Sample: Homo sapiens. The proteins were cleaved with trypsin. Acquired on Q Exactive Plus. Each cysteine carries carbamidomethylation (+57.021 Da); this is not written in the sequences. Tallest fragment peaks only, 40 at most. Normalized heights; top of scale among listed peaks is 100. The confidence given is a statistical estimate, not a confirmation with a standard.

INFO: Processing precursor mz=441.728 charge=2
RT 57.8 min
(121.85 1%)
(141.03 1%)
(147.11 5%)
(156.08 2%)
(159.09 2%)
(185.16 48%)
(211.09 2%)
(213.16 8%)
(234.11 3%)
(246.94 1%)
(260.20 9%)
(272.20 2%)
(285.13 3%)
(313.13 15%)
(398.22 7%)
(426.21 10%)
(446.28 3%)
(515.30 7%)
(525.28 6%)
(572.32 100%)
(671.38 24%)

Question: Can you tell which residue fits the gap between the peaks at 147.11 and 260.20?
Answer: Delta = 113.09; match: leucine or isoleucine (L/I) (residue mass 113.08).

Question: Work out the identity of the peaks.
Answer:
y1 147.11
y2 260.20
y3 446.28
b2 213.16
y4-H3PO4 515.30
y5-H3PO4 572.32
y6-H3PO4 671.38
b5-H3PO4 525.28
a2 185.16
Imm-W 159.09

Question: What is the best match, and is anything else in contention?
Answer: LVGS[Phospho]WLK 0.99

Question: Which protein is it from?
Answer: Uncharacterized protein KIAA0930 (KIAA0930, Q6ICG6), residues 359 to 365.

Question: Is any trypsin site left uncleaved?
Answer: There are none.